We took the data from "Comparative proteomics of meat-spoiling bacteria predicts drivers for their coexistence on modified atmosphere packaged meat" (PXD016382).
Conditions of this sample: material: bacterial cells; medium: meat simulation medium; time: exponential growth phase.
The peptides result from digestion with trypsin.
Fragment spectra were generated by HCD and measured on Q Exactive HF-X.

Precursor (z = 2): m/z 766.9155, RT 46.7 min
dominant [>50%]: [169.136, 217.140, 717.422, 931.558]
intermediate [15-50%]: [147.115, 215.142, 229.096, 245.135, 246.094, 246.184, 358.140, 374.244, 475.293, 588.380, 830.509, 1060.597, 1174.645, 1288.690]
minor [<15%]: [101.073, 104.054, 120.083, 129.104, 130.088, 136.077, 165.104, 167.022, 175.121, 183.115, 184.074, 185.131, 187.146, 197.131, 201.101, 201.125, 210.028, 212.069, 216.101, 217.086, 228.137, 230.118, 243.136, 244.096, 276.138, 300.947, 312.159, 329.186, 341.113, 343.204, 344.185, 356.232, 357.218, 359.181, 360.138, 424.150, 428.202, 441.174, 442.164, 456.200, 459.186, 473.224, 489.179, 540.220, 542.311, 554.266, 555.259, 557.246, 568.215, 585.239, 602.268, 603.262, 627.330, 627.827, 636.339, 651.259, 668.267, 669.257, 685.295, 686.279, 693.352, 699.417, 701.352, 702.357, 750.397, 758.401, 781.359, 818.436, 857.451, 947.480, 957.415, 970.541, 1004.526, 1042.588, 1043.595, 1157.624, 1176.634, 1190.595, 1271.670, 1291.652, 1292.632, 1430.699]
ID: LMNNETIELTQVK (0.99)
Calculated mass: 1531.7916 Da
Intensity explained: 71%
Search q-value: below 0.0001
Order taken from the database: L1-M2
Assignments: 147.115 (y1), 246.184 (y2), 374.244 (y3), 475.293 (y4), 588.380 (y5), 717.422 (y6), 830.509 (y7), 931.558 (y8), 1060.597 (y9), 1174.645 (y10), 1288.690 (y11), 245.135 (b2), 359.181 (b3), 473.224 (b4), 602.268 (b5), 129.104 (y1-H2O), 130.088 (y1-NH3), 356.232 (y3-H2O), 357.218 (y3-NH3), 699.417 (y6-H2O), 1042.588 (y9-H2O), 1157.624 (y10-NH3), 1271.670 (y11-NH3), 636.339 (y11-NH3^2), 456.200 (b4-NH3), 585.239 (b5-NH3), 217.140 (a2), 758.401 (precursor-NH3^2), 187.146 (internal TI-CO), 197.131 (internal TI-H2O), 201.101 (internal NN-CO), 215.142 (internal TI), 216.101 (internal NE-CO), 228.137 (internal QV), 229.096 (internal NN), 230.118 (internal TQ), 243.136 (internal IE), 244.096 (internal NE), 246.094 (internal MN), 329.186 (internal TQV), 343.204 (internal LTQ), 344.185 (internal ETI), 358.140 (internal NNE), 360.138 (internal MNN), 459.186 (internal NNET), 489.179 (internal MNNE), 101.073 (immonium Q), 104.054 (immonium M), 1043.595 (y9-H2O 13C)